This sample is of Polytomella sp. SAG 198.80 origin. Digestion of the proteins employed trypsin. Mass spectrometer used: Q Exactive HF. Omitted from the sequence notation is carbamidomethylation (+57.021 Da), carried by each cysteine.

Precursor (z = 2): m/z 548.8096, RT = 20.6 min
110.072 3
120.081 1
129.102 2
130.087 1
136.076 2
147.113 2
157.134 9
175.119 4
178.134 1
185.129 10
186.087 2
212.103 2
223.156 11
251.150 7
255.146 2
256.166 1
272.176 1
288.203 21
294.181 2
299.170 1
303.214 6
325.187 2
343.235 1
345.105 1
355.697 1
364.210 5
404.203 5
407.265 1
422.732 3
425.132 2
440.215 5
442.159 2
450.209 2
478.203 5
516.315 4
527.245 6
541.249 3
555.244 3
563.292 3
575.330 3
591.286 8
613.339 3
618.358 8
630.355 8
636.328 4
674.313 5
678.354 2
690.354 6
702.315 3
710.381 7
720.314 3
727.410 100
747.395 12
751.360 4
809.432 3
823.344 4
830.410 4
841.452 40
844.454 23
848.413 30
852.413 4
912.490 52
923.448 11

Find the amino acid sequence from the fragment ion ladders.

Charge 2+ and m/z 548.8096 put the neutral mass of the precursor at 1095.605 Da.

y ladder as read from the C-terminus, with water plus a proton (19.018) as the base:
y1 175.119: +156.101 = R
y2 288.203: +113.084 = L/I
y4 516.315: +228.112 = possibly D + L/I, or E + V, or M + P
y5 630.355: +114.040 = N
y6 727.410: +97.055 = P
y7 841.452: +114.042 = N
y8 912.490: +71.038 = A
MH+ - last y ion: 184.12 = possibly A + L/I

b ladder as read from the N-terminus, with a proton (1.007) as the base:
b2 185.129: +184.122 = possibly A + L/I
b3 256.166: +71.037 = A

Sequence with mass gaps: [gap 184.122]ANPN[gap 228.112]LR. Read L as L or I.

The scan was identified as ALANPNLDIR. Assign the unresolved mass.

184.122 Da is AL, whose residues add up to 184.121.
228.112 Da is LD, whose residues add up to 228.111.
The peptide's calculated mass is 1095.604 Da.

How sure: 0.99
Assigned peaks: 727.41 -> y6, 912.49 -> y8, 841.45 -> y7, 288.20 -> y2, 185.13 -> b2, 157.13 -> a2, 630.36 -> y5, 710.38 -> y6-NH3, 440.22 -> PNLD internal, 364.21 -> y6(2+), 175.12 -> y1, 516.32 -> y4, 563.29 -> b6-H2O, 325.19 -> PNL internal, 212.10 -> NP internal, 186.09 -> AN internal, 256.17 -> b3, 355.70 -> y6-NH3(2+), 299.17 -> LAN internal
Another precursor seems to contribute: DPQHIVLPESLDKR, 3+, precursor 549.63. Ions: 303.21 -> y2, 478.20 -> b4, 591.29 -> b5, 618.36 -> y5, 690.35 -> b6, 747.40 -> y6, 844.45 -> y7